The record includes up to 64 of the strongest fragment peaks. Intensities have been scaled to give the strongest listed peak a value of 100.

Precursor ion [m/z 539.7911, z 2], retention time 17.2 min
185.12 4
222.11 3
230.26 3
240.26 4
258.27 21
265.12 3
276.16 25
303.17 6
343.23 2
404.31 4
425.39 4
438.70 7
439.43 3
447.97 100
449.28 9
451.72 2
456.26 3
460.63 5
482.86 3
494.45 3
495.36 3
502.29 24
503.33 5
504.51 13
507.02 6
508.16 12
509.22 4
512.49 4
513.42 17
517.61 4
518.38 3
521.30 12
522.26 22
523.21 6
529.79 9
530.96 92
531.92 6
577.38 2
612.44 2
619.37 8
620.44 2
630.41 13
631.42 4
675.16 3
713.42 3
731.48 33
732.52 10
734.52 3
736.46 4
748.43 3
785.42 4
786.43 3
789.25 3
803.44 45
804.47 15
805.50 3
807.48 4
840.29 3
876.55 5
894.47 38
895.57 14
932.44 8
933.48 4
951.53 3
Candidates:
  ALYTKPEEK | very strong
Mods: none
Elemental formula: C49H79N11O16
Calculated monoisotopic mass: 1077.5706 Da
Error: -2.8 ppm
Bond coverage: 7 of 8
Precursor neutral mass: 1077.568 Da
Order taken from the database: P6-E7
Matched peaks: b2 (185.12), y2-H2O (258.27), y2 (276.16), y7++ (447.97), b4 (449.28), y4 (502.29), y4 13C (503.33), y8++ (504.51), prec-H2O++ (530.96), b5 (577.38), y5-H2O (612.44), y5 (630.41), y5 13C (631.42), y6-H2O (713.42), y6 (731.48), y6 13C (732.52), b7-H2O (785.42), b7 (803.44), b7 13C (804.47), y7-H2O (876.55), y7 (894.47), y7 13C (895.57), b8 (932.44), b8 13C (933.48)

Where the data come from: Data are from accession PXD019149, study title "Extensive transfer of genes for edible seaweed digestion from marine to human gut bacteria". The material is from Bacteroides thetaiotaomicron. The sample: strain: 3731. The protease here was trypsin. The instrument in this experiment was LTQ Orbitrap Classic; ions were fragmented by CID. Fragment masses are of low resolution, good to about 0.5 m/z.